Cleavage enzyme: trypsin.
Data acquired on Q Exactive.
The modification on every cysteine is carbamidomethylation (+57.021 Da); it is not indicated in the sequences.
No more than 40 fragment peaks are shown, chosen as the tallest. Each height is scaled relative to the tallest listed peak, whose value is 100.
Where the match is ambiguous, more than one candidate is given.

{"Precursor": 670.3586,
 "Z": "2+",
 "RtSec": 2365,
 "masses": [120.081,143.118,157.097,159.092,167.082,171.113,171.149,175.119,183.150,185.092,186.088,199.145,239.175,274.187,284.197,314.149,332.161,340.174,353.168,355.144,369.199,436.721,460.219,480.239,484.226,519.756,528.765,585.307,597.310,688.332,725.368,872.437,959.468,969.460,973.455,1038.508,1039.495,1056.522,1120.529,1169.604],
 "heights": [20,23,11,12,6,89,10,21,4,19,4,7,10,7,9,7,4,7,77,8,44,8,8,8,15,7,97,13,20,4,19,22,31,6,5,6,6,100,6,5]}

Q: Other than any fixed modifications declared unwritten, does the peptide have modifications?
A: None.

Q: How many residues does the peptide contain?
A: Length: 12 residues.

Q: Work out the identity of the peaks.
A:
175.119  y1 +R
369.199  y3 +GH
484.226  y4 +D
597.310  y5 +L
725.368  y6 +Q
872.437  y7 +F
436.721  y7(2+)
959.468  y8 +S
480.239  y8(2+)
1056.522  y9 +P
528.765  y9(2+)
1169.604  y10 +L
585.307  y10(2+)
171.113  b2 +VA
284.197  b3 +L
1038.508  y9-H2O
1039.495  y9-NH3
519.756  y9-H2O(2+)
143.118  a2
157.097  int. PS-CO
167.082  int. PS-H2O
185.092  int. PS
314.149  int. PSF-H2O
332.161  int. PSF
460.219  int. PSFQ
688.332  int. PSFQLD
120.081  immonium F

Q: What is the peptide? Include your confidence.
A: VALPSFQLDGHR
Chance of being right: 99%
Also possible: none

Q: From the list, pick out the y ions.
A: y1, y3, y4, y5, y6, y7, y8, y9 and y10.